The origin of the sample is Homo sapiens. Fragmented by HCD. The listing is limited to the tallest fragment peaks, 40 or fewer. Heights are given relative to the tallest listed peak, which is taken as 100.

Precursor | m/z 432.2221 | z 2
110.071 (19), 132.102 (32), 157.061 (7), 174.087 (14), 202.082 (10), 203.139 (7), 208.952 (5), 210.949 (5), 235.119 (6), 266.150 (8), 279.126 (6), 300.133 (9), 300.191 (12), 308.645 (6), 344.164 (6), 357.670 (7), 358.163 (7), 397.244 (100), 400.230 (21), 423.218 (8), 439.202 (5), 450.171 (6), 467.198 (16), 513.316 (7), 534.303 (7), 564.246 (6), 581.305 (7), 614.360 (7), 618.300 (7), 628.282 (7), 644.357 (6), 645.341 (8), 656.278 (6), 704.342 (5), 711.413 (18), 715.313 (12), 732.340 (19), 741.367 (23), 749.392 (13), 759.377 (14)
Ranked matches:
- NSQHPPAL | 99%
Calculated mass: 862.4297 Da
Precursor error: -0.1 ppm
Bonds covered: 7 of 7
Species: Homo sapiens
Precursor neutral mass: 862.430 Da
Order not shown by the fragments: none
Fragment matches:
110.071 19 imm H
132.102 32 y1
157.061 7 none
174.087 14 a2
202.082 10 b2
203.139 7 y2
208.952 5 none
210.949 5 none
235.119 6 int(HP)
266.150 8 int(PPA)
279.126 6 none
300.133 9 none
300.191 12 y3
308.645 6 none
344.164 6 none
357.670 7 b7-H2O 2+
358.163 7 b7-NH3 2+
397.244 100 y4
400.230 21 none
423.218 8 prec-H2O 2+
439.202 5 a4
450.171 6 b4-NH3
467.198 16 b4
513.316 7 none
534.303 7 y5
564.246 6 b5
581.305 7 none
614.360 7 none
618.300 7 none
628.282 7 none
644.357 6 none
645.341 8 none
656.278 6 none
704.342 5 a7
711.413 18 none
715.313 12 b7-NH3
732.340 19 b7
741.367 23 none
749.392 13 y7
759.377 14 none